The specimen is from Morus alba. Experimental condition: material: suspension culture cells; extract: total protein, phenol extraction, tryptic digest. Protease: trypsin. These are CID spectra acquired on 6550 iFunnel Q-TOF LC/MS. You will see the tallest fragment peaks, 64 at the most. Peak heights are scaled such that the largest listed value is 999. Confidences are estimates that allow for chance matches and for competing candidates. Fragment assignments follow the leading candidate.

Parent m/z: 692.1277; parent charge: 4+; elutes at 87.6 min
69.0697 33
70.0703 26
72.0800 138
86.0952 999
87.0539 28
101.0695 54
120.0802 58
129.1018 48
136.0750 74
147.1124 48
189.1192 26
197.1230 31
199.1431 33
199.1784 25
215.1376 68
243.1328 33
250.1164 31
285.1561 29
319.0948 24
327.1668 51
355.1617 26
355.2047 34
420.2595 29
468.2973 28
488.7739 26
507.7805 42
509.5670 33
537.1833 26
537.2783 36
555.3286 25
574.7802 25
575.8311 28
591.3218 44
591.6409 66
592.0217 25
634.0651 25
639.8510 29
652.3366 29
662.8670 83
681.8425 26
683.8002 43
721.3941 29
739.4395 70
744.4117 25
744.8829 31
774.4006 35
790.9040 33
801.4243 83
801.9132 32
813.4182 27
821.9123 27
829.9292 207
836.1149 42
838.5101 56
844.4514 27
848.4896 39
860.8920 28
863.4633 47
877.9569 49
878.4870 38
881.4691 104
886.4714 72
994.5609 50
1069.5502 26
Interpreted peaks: Imm-V (72.0800), Imm-L/I (86.0952), Imm-N (87.0539), Imm-Q (101.0695), y1-H2O (129.1018), Imm-Y (136.0750), y1 (147.1124), a2 (215.1376), b2 (243.1328), internal-IGN (285.1561), y3 (355.2047), y4 (468.2973), b9-H2O^2+ (488.7739), y17^3+ (591.3218), b12^2+ (639.8510), y13^2+ (662.8670), b13^2+ (721.3941), y7 (739.4395), y15^2+ (801.4243), b15-H2O^2+ (813.4182), y16^2+ (829.9292), y8 (838.5101), b8-H2O (863.4633), y17-NH3^2+ (877.9569), b8 (881.4691), y17^2+ (886.4714), b9 (994.5609)
Match: ELQGKPDLIIGNYSDGNIVASLLAHK
Estimated confidence: highly likely
Close rivals: nothing close
PTMs: none
Elemental formula: C123H201N33O39
Precursor error: +2.1 ppm
Explained intensity: 68%
Backbone bonds with an ion: 12 of 25
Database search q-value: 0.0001
Protein: Sucrose synthase (L484_019552, W9S3U8)
Location: 401-426